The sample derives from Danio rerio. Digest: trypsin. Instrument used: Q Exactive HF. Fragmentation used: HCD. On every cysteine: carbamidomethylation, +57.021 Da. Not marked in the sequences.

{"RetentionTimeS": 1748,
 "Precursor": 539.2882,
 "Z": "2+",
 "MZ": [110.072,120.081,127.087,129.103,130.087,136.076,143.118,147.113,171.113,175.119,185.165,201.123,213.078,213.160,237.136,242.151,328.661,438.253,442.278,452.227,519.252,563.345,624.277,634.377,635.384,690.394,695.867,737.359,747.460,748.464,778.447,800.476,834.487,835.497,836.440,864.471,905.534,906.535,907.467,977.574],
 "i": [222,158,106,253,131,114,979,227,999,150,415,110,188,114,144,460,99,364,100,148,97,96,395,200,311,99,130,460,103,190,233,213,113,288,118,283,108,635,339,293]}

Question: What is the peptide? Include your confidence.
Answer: AVAVLGDYNR, 99%

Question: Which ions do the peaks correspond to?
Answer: 136.08 imm(Y), 143.12 a2, 171.11 b2, 175.12 y1, 185.17 internal-VL-CO, 213.16 internal-VL, 242.15 b3, 452.23 y3, 624.28 y5, 737.36 y6, 907.47 y8

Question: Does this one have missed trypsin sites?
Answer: None were missed.